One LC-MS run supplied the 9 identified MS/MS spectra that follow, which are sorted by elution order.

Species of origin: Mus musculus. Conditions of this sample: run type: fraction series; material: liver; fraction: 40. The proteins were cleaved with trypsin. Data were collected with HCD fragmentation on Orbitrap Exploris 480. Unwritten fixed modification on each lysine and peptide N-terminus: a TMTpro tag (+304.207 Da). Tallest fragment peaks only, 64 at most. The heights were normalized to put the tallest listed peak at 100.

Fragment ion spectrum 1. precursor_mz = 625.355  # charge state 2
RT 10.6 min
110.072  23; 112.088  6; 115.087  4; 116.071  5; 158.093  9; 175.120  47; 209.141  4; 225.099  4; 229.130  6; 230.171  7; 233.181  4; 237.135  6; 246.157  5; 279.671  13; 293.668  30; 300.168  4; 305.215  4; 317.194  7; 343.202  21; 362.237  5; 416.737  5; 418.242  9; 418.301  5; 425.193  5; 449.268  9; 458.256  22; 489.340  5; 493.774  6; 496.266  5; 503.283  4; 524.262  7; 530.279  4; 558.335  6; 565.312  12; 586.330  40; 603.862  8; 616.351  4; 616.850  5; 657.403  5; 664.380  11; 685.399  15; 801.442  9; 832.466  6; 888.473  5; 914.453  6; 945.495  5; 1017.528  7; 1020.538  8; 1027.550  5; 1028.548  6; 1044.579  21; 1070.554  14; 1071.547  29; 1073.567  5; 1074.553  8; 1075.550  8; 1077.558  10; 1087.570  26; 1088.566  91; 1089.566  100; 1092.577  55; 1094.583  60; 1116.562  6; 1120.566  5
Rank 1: GSHVFTAAR - firm, 99%
Modifications: only the fixed ones
Measured neutral mass: 1248.695 Da
Labelled peaks:
m/z 110.072: imm(H)
m/z 112.088: imm(R-NH3)
m/z 158.093: y1-NH3+
m/z 175.120: y1+
m/z 229.130: y2-NH3+
m/z 246.157: y2+
m/z 300.168: y3-NH3+
m/z 305.215: tag ion
m/z 317.194: y3+
m/z 343.202: b4++
m/z 362.237: b1+
m/z 416.737: b5++
m/z 418.242: y4+
m/z 449.268: b2+
m/z 458.256: b6-H2O++
m/z 493.774: b7-H2O++
m/z 558.335: a3+
m/z 565.312: y5+
m/z 586.330: b3+
m/z 616.351: parent-H2O++
m/z 616.850: parent-H2O++ M+1
m/z 657.403: a4+
m/z 664.380: y6+
m/z 685.399: b4+
m/z 801.442: y7+
m/z 832.466: b5+
m/z 888.473: y8+

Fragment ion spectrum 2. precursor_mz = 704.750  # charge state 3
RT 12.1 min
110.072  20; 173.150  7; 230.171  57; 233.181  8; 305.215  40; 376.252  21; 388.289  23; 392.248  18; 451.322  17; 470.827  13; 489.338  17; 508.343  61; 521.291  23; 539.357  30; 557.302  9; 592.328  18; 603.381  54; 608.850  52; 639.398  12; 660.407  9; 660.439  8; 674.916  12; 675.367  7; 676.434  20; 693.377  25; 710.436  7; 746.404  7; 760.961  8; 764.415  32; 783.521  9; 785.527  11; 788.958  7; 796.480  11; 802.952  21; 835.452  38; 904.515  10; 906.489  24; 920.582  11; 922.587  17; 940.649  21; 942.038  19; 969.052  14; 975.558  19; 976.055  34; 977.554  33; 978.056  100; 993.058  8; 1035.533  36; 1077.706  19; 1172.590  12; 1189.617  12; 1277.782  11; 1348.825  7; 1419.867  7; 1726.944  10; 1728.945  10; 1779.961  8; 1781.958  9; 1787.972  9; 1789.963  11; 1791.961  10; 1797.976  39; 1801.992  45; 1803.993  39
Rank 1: SEATAAAEHKGK - firm, 99%
Modifications: only the fixed ones
Measured neutral mass: 2111.228 Da
Labelled peaks:
m/z 110.072: imm(H)
m/z 305.215: tag ion
m/z 392.248: b1+
m/z 451.322: y1+
m/z 470.827: y3++
m/z 508.343: y2+
m/z 521.291: b2+
m/z 539.357: y4++
m/z 592.328: b3+
m/z 639.398: y6++
m/z 674.916: y7++
m/z 675.367: b4-H2O+
m/z 693.377: b4+
m/z 710.436: y8++
m/z 746.404: b5-H2O+
m/z 760.961: y9++
m/z 764.415: b5+
m/z 796.480: y10++
m/z 802.952: b10++
m/z 835.452: b6+
m/z 906.489: b7+
m/z 940.649: y3+
m/z 1035.533: b8+
m/z 1077.706: y4+
m/z 1172.590: b9+
m/z 1277.782: y6+
m/z 1348.825: y7+
m/z 1419.867: y8+

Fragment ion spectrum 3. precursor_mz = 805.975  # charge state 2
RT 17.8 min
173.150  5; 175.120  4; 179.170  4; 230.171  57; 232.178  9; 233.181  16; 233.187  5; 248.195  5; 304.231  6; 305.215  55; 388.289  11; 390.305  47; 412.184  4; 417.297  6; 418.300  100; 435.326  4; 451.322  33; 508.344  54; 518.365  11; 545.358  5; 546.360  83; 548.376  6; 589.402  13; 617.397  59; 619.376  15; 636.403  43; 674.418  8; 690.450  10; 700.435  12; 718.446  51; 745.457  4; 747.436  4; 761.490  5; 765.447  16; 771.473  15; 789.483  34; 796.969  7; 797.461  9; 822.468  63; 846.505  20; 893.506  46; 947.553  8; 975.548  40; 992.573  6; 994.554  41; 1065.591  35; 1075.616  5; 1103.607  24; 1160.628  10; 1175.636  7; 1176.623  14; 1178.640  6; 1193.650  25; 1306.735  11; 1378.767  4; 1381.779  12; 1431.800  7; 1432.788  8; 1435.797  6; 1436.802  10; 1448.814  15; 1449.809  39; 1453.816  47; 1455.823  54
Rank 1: LQATAGEQGK - firm, 99%
Modifications: only the fixed ones
Measured neutral mass: 1609.935 Da
Labelled peaks:
m/z 305.215: tag ion
m/z 390.305: a1+
m/z 418.300: b1+
m/z 451.322: y1+
m/z 508.344: y2+
m/z 518.365: a2+
m/z 546.360: b2+
m/z 589.402: a3+
m/z 617.397: b3+
m/z 619.376: y3-NH3+
m/z 636.403: y3+
m/z 690.450: a4+
m/z 700.435: b4-H2O+
m/z 718.446: b4+
m/z 747.436: y4-H2O+
m/z 761.490: a5+
m/z 765.447: y4+
m/z 771.473: b5-H2O+
m/z 789.483: b5+
m/z 796.969: parent-H2O++
m/z 797.461: parent-NH3++
m/z 822.468: y5+
m/z 846.505: b6+
m/z 893.506: y6+
m/z 947.553: a7+
m/z 975.548: b7+
m/z 994.554: y7+
m/z 1065.591: y8+
m/z 1075.616: a8+
m/z 1103.607: b8+
m/z 1160.628: b9+
m/z 1175.636: y9-H2O+
m/z 1176.623: y9-NH3+
m/z 1193.650: y9+

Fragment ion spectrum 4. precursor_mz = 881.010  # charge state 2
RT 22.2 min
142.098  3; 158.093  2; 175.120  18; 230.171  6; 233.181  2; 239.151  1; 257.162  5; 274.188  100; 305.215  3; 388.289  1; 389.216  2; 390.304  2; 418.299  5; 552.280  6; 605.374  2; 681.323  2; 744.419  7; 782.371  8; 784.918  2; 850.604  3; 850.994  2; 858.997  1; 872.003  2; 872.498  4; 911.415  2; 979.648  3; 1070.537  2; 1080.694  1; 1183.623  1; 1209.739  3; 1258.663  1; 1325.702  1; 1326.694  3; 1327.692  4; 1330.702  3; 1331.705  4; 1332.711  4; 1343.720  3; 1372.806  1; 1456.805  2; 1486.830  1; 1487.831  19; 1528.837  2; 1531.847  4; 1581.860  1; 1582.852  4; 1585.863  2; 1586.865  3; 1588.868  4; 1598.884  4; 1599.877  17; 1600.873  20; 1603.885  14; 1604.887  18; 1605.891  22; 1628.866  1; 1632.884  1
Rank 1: LKETEYDVR - firm, 99%
Modifications: only the fixed ones
Measured neutral mass: 1760.005 Da
Labelled peaks:
m/z 158.093: y1-NH3+
m/z 175.120: y1+
m/z 257.162: y2-NH3+
m/z 274.188: y2+
m/z 305.215: tag ion
m/z 389.216: y3+
m/z 390.304: a1+
m/z 418.299: b1+
m/z 552.280: y4+
m/z 605.374: b5++
m/z 681.323: y5+
m/z 744.419: b7++
m/z 782.371: y6+
m/z 850.604: b2+
m/z 872.003: parent-H2O++
m/z 872.498: parent-NH3++
m/z 911.415: y7+
m/z 979.648: b3+
m/z 1080.694: b4+
m/z 1209.739: b5+
m/z 1325.702: y8-H2O+
m/z 1326.694: y8-NH3+
m/z 1327.692: y8-NH3+ M+1
m/z 1343.720: y8+
m/z 1372.806: b6+
m/z 1487.831: b7+

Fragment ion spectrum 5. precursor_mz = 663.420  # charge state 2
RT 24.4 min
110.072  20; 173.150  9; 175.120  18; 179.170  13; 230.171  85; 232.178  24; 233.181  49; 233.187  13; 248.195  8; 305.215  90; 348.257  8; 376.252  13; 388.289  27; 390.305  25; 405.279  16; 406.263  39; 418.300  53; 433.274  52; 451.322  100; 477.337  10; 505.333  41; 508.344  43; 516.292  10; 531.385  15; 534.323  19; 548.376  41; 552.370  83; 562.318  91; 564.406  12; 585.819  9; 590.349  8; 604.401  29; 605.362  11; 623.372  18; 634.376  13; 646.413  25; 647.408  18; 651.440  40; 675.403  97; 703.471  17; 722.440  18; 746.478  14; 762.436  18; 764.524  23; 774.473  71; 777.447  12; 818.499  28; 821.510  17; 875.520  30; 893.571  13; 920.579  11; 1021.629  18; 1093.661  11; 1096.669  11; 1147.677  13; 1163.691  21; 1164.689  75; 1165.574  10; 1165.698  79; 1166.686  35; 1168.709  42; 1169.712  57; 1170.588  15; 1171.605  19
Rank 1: AGELSLK - firm, 99%
Modifications: only the fixed ones
Measured neutral mass: 1324.825 Da
Labelled peaks:
m/z 305.215: tag ion
m/z 348.257: a1+
m/z 376.252: b1+
m/z 405.279: a2+
m/z 433.274: b2+
m/z 451.322: y1+
m/z 534.323: a3+
m/z 562.318: b3+
m/z 564.406: y2+
m/z 647.408: a4+
m/z 651.440: y3+
m/z 675.403: b4+
m/z 762.436: b5+
m/z 764.524: y4+
m/z 875.520: b6+
m/z 893.571: y5+

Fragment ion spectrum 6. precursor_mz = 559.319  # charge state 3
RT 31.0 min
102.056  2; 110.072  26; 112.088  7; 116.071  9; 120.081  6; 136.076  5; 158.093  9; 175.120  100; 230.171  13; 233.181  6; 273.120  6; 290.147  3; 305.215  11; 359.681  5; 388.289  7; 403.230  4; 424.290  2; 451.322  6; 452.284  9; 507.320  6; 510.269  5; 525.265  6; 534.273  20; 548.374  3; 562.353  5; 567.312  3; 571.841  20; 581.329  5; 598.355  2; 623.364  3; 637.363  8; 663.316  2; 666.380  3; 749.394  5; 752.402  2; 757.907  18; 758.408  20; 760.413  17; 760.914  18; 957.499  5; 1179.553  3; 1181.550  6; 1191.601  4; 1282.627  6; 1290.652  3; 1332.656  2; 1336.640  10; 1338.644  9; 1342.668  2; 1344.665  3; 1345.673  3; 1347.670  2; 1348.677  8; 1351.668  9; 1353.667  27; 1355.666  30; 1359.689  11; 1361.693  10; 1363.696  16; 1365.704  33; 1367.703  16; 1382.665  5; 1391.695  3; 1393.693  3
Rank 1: FEKEMIDR - firm, 99%
Modifications: only the fixed ones
Measured neutral mass: 1674.935 Da
Labelled peaks:
m/z 102.056: imm(E)
m/z 112.088: imm(R-NH3)
m/z 120.081: imm(F)
m/z 158.093: y1-NH3+
m/z 175.120: y1+
m/z 273.120: y2-NH3+
m/z 290.147: y2+
m/z 305.215: tag ion
m/z 403.230: y3+
m/z 424.290: a1+
m/z 452.284: b1+
m/z 507.320: b3++
m/z 534.273: y4+
m/z 571.841: b4++
m/z 581.329: b2+
m/z 637.363: b5++
m/z 663.316: y5+

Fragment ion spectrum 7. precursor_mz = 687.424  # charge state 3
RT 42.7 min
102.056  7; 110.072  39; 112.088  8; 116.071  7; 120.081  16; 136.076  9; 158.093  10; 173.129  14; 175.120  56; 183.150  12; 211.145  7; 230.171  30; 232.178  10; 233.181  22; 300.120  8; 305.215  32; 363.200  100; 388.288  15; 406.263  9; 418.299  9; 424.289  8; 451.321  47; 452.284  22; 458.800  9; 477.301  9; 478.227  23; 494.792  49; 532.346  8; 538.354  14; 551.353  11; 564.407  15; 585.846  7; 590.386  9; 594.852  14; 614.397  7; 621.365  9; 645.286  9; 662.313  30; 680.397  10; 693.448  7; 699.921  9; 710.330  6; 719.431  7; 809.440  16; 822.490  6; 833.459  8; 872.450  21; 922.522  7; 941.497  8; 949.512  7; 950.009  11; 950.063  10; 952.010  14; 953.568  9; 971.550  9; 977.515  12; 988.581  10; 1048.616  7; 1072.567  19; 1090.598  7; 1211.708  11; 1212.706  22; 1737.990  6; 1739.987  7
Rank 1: TALEEEIKSK - good, 90%
Modifications: only the fixed ones
Measured neutral mass: 2059.250 Da
Labelled peaks:
m/z 102.056: imm(E)
m/z 305.215: tag ion
m/z 406.263: b1+
m/z 451.321: y1+
m/z 477.301: b2+
m/z 538.354: y2+
m/z 590.386: b3+
m/z 719.431: b4+
m/z 977.515: b6+
m/z 1090.598: b7+

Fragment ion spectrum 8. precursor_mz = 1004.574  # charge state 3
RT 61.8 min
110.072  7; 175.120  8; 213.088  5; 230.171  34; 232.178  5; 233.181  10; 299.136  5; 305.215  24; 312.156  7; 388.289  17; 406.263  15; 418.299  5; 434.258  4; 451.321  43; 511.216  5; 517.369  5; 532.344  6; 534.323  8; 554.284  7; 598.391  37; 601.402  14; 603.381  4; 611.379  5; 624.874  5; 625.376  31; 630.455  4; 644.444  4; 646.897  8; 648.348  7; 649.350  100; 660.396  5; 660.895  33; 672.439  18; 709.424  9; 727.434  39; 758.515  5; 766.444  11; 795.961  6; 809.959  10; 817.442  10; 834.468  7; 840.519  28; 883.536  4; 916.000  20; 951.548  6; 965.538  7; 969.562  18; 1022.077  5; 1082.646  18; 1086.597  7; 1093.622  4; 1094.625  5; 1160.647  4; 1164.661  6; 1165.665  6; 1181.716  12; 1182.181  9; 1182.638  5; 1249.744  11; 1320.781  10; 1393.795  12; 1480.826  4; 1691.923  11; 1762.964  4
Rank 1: TQDPAKAPNSPDVLEIEFK - firm, 99%
Modifications: only the fixed ones
Measured neutral mass: 3010.700 Da
Labelled peaks:
m/z 213.088: DP internal
m/z 299.136: PNS internal
m/z 305.215: tag ion
m/z 312.156: PDV internal
m/z 406.263: b1+
m/z 451.321: y1+
m/z 511.216: PNSPD internal
m/z 534.323: b2+
m/z 554.284: PDVLE internal
m/z 598.391: y2+
m/z 601.402: PAK internal
m/z 625.376: b6++
m/z 649.350: b3+
m/z 660.895: b7++
m/z 672.439: PAKA internal
m/z 709.424: b8++
m/z 727.434: y3+
m/z 766.444: b9++
m/z 809.959: b10++
m/z 817.442: b5+
m/z 840.519: y4+
m/z 883.536: PAKAPN internal
m/z 916.000: b12++
m/z 951.548: y5-H2O+
m/z 965.538: b13++
m/z 969.562: y5+
m/z 1022.077: b14++
m/z 1082.646: y6+
m/z 1086.597: b15++
m/z 1181.716: y7+
m/z 1182.181: y16++
m/z 1249.744: b6+
m/z 1320.781: b7+
m/z 1393.795: y9+
m/z 1480.826: y10+
m/z 1691.923: y12+
m/z 1762.964: y13+

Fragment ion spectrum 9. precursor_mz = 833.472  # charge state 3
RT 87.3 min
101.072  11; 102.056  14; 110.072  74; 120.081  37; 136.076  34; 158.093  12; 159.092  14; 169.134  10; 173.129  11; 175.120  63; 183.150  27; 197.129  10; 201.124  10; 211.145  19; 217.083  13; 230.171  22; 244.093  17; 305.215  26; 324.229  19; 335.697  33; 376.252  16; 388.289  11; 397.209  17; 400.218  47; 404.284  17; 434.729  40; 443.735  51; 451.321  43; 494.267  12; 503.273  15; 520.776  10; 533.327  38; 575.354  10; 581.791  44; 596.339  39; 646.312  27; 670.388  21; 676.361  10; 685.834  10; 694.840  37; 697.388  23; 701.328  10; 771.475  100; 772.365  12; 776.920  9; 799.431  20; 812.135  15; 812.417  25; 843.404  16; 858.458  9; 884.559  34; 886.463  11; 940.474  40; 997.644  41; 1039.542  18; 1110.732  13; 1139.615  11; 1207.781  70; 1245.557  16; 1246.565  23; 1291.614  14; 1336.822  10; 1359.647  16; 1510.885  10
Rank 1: VEHESFEEPILLPVTLSVR - firm, 99%
Modifications: only the fixed ones
Measured neutral mass: 2497.394 Da
Labelled peaks:
m/z 102.056: imm(E)
m/z 110.072: imm(H)
m/z 120.081: imm(F)
m/z 158.093: y1-NH3+
m/z 169.134: PV-CO internal
m/z 173.129: VT-CO internal
m/z 175.120: y1+
m/z 183.150: PI-CO internal
m/z 197.129: PV internal
m/z 201.124: VT internal
m/z 211.145: PI internal
m/z 217.083: ES internal
m/z 305.215: tag ion
m/z 324.229: PIL internal
m/z 335.697: b3++
m/z 400.218: b4++
m/z 404.284: b1+
m/z 434.729: b5-H2O++
m/z 443.735: b5++
m/z 533.327: b2+
m/z 575.354: y5+
m/z 581.791: b7++
m/z 646.312: b8++
m/z 670.388: b3+
m/z 685.834: b9-H2O++
m/z 694.840: b9++
m/z 771.475: y7+
m/z 799.431: b4+
m/z 884.559: y8+
m/z 886.463: b5+
m/z 997.644: y9+
m/z 1039.542: y18-NH3++
m/z 1110.732: y10+
m/z 1207.781: y11+
m/z 1291.614: b8+
m/z 1336.822: y12+